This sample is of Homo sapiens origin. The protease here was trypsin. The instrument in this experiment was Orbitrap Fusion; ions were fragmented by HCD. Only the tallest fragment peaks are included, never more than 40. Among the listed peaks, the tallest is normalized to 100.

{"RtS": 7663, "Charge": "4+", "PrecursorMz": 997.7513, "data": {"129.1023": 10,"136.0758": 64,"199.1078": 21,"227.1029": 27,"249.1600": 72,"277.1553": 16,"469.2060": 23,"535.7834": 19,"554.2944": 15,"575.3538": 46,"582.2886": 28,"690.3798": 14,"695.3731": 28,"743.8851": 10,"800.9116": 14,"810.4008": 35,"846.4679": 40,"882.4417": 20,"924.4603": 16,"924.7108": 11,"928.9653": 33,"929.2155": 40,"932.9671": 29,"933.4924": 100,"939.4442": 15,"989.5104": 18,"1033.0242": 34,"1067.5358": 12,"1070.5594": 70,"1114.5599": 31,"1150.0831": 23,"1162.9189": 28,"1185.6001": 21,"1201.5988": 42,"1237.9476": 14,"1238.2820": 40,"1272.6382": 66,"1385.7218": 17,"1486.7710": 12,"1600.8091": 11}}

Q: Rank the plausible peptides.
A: LYPEGGQLLDEKFQAAYSLTYNTIAMHSGVDTSVLR (0.99)

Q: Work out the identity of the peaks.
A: {"136.0758": "immonium Y", "199.1078": "int(PE-CO)", "227.1029": "int(PE)", "249.1600": "a(2)", "277.1553": "b(2)", "469.2060": "int(PEGGQ)", "535.7834": "y(10)++", "575.3538": "y(5)", "582.2886": "int(PEGGQL)", "690.3798": "y(6)", "743.8851": "y(14)++", "800.9116": "y(15)++", "846.4679": "y(8)", "882.4417": "y(16)++", "924.4603": "y(17)-NH3++", "932.9671": "y(17)++", "933.4924": "y(9)", "989.5104": "y(18)++", "1033.0242": "y(19)++", "1070.5594": "y(10)", "1114.5599": "y(20)++", "1150.0831": "y(21)++", "1185.6001": "y(22)++", "1201.5988": "y(11)", "1237.9476": "y(34)+++", "1238.2820": "y(34)+++ isotope", "1272.6382": "y(12)", "1385.7218": "y(13)", "1486.7710": "y(14)", "1600.8091": "y(15)"}

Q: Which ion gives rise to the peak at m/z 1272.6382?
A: m/z 1272.6382 corresponds to y(12), i.e. the last 12 residues (AMHSGVDTSVLR), charge 1+.

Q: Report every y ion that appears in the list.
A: y5, y6, y8, y9, y10, y11, y12, y13, y14, y15, y16, y17, y18, y19, y20, y21, y22 and y34.

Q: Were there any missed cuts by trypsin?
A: n = 1; after K12.